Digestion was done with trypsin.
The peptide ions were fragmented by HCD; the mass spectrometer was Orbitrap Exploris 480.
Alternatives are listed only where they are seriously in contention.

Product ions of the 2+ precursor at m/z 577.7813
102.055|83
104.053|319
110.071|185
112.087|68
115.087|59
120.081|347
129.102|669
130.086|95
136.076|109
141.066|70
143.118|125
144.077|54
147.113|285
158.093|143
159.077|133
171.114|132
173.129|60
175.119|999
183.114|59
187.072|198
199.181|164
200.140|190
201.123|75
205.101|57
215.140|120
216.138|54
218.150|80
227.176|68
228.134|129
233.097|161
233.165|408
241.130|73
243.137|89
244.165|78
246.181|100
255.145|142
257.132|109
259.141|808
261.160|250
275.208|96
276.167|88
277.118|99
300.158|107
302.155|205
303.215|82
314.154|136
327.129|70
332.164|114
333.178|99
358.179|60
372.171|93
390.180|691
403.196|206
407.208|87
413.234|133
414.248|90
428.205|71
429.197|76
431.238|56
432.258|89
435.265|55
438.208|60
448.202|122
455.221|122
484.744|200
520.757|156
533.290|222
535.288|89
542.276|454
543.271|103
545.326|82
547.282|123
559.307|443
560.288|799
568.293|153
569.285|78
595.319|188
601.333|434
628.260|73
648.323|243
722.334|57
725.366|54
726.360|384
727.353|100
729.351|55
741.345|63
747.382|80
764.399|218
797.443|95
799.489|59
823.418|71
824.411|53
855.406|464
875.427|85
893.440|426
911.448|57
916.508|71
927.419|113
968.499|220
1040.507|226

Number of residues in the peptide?
9 amino acid residues.

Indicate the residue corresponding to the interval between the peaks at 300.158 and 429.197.
The difference is 129.039, which corresponds to glutamate (E), residue mass 129.043.

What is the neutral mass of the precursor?
The m/z less the proton mass (1.00728), all multiplied by 2, is 1153.548 Da.

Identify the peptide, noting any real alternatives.
GELEMYREK (almost certain)

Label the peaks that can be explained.
129.102,y1-H2O
855.406,y6
726.360,y5
104.053,M immonium
147.113,y1
968.499,y7
484.744,y7^2
187.072,b2
595.319,y4
159.077,a2
136.076,Y immonium
300.158,b3
130.086,y1-NH3
414.248,y3-H2O
432.258,y3
102.055,E immonium
429.197,b4
428.205,y6^2
112.087,R-NH3 immonium
Probable co-eluting peptide: IFEYPNDKK, charge 2, m/z 577.30; its peaks: b2 261.160, y2 275.208, y5 601.333, y6 764.399, y7 893.440, y8 1040.507